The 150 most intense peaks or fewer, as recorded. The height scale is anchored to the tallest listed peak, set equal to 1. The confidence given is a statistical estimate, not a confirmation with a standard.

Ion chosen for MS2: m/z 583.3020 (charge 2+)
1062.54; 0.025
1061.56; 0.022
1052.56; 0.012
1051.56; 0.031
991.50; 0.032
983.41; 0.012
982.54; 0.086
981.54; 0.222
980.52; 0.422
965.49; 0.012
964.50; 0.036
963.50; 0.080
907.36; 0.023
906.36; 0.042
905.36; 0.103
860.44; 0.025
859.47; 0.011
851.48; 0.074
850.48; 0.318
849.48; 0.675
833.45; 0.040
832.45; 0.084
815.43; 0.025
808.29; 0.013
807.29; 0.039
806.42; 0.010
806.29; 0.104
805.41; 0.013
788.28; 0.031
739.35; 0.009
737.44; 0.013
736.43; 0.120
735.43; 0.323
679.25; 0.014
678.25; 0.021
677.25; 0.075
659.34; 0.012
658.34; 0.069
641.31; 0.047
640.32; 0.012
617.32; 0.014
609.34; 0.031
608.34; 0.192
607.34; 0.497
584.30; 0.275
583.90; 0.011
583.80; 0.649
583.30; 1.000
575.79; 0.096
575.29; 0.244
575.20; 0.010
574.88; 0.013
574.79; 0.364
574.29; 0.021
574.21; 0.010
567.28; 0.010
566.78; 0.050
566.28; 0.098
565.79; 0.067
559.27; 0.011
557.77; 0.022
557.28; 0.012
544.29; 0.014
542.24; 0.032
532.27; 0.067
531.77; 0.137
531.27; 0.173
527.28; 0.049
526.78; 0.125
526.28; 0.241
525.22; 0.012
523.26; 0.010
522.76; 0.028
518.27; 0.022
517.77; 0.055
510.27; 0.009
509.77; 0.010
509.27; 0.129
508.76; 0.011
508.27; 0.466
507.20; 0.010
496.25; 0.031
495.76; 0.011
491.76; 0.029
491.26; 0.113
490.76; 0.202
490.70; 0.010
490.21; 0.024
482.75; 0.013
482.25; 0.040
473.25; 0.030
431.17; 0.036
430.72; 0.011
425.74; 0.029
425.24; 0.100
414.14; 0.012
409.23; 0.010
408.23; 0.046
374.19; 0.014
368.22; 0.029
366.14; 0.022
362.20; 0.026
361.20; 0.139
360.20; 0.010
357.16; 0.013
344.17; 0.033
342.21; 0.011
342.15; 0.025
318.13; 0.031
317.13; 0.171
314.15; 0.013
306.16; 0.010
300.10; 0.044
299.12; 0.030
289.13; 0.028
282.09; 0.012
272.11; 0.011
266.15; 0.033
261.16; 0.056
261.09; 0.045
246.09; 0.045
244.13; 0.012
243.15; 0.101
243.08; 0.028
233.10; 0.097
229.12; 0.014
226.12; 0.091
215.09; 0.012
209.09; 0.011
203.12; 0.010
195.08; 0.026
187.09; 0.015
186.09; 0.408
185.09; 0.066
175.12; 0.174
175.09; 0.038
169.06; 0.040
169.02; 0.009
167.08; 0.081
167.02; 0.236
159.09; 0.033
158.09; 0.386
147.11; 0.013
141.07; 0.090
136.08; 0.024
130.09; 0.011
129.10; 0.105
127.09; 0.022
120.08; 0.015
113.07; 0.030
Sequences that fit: {"NAMNKVFWR": "99%"}
Mods: none | Precursor mass error: +2.8 ppm | Bonds covered: 8 of 8 | Protein match: Delta(3,5)-Delta(2,4)-dienoyl-CoA isomerase, mitochondrial (ECH1, Q13011) | Measured neutral mass: 1164.589 Da | Order not shown by the fragments: none
Peaks accounted for: 583.30: prec^2 | 849.48: y6 | 583.80: prec^2+i | 607.34: y4 | 508.27: y3 | 980.52: y7 | 186.09: b2 | 158.09: a2 | 574.79: prec-NH3^2 | 735.43: y5 | 850.48: y6+i | 584.30: prec^2+2i | 575.29: prec-NH3^2+i | 526.28: y8^2 | 490.76: y7^2 | 608.34: y4+i | 175.12: y1 | 531.27: a5 | 317.13: b3 | 361.20: y2 | 509.27: y3+i | 526.78: y8^2+i | 736.43: y5+i | 491.26: y7^2+i | 243.15: internal NK | 425.24: y6^2 | 575.79: prec-NH3^2+2i | 832.45: y6-NH3 | 963.50: y7-NH3 | 851.48: y6+2i | 658.34: b6 | 532.27: a5+i | 517.77: y8-NH3^2 | 527.28: y8^2+2i | 641.31: b6-NH3 | 246.09: internal MN | 300.10: b3-NH3 | 482.25: y7-NH3^2 | 169.06: b2-NH3 | 833.45: y6-NH3+i | 431.17: b4 | 964.50: y7-NH3+i | 344.17: y2-NH3 | 159.09: immonium W | 542.24: b5-NH3 | 991.50: b8 | 609.34: y4+2i | 318.13: b3+i | 1051.56: y8 | 496.25: b8^2 | 299.12: b3-H2O | 368.22: y5^2 | 491.76: y7^2+2i | 425.74: y6^2+i | 289.13: a3 | 362.20: y2+i | 574.29: prec-H2O^2 | 120.08: immonium F | 187.09: b2+i | 374.19: internal MNK | 805.41: b7 | 482.75: y7-NH3^2+i | 737.44: y5+2i | 640.32: b6-H2O | 1052.56: y8+i | 659.34: b6+i | 414.14: b4-NH3 | 342.21: internal NKV | 559.27: b5

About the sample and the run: The sample was prepared from Homo sapiens. The digesting enzyme was trypsin. Fragmentation used: HCD.